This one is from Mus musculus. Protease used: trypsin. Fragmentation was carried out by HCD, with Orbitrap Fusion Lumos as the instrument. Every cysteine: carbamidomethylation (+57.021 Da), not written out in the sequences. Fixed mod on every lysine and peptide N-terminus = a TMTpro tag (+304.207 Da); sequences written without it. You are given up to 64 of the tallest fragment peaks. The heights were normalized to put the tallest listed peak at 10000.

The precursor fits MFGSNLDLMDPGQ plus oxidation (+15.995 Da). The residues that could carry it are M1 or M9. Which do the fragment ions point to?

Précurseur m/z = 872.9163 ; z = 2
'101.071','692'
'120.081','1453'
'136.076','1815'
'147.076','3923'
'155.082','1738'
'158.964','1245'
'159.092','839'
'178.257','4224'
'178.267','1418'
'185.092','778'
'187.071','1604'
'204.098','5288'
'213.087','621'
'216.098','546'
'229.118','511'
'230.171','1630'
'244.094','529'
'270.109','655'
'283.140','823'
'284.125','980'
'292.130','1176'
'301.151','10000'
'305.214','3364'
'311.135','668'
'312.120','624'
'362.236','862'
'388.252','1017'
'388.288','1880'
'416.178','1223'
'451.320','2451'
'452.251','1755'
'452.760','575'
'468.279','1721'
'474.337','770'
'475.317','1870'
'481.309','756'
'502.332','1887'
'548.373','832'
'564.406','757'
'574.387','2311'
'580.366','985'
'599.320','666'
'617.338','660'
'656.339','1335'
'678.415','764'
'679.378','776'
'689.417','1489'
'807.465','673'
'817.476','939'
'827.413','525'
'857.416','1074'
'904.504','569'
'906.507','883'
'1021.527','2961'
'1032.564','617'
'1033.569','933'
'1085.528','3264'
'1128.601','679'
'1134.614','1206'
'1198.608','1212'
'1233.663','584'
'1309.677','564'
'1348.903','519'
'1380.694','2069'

So it is M1: M(ox)FGSNLDLMDPGQ. The ion evidence from b1 at 452.251, b3 at 656.339 and b7 at 1085.528 matches a modified M1 and not a modification on M9.

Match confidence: very high, 99%
Ion assignments:
101.071: imm Q
120.081: imm F
147.076: y1
187.071: y2-NH3
204.098: y2
270.109: internal-DPG
283.140: y3-H2O
284.125: y3-NH3
292.130: internal-FGS
301.151: y3
305.214: cleaved tag
416.178: y4
452.251: b1
599.320: b2
656.339: b3
679.378: b4-CH4SO
857.416: b5
906.507: b6-CH4SO
1021.527: b7-CH4SO
1085.528: b7
1134.614: b8-CH4SO
1198.608: b8